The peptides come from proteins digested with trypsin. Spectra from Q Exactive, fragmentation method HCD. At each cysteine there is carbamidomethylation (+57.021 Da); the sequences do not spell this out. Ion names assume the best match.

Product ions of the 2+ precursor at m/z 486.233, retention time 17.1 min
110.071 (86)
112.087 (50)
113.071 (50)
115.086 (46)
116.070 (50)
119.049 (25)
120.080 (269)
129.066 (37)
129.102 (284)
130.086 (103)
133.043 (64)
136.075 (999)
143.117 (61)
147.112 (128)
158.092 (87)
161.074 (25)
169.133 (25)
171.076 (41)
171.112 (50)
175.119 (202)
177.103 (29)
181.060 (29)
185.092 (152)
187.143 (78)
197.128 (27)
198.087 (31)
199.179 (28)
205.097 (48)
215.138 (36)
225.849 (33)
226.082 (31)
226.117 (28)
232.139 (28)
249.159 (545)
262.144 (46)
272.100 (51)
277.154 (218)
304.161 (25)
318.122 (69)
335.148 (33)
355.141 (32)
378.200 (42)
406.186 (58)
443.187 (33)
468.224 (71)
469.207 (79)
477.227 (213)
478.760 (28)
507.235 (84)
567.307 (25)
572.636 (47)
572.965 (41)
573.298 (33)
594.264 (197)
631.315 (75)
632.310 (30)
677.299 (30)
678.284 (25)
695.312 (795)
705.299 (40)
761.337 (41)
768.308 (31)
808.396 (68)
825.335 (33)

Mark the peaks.
y1 +R 175.12; y2 +C 335.15; y3 +A 406.19; y4 +T 507.24; y5 +S 594.26; y6 +T 695.31; y7 +L 808.40; b2 +YL 277.15; b3 +T 378.20; y1-NH3 158.09; y2-NH3 318.12; y6-H2O 677.30; y6-NH3 678.28; a2 249.16; parent-H2O 2+ 477.23; internal LT-CO 187.14; internal LT-H2O 197.13; internal LT 215.14; immonium R-NH3 112.09; immonium C(cam) 133.04; immonium Y 136.08

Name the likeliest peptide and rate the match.
1) YLTSTACR (99%)

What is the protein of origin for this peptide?
SWI/SNF complex subunit SMARCC1 (SMARCC1, Q92922), residues 505 to 512; number of other genes with the same peptide: 1.

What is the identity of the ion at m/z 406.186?
For m/z 406.186, the assignment is y3: the last 3 residues (ACR), charge 1+.

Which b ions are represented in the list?
b2 and b3.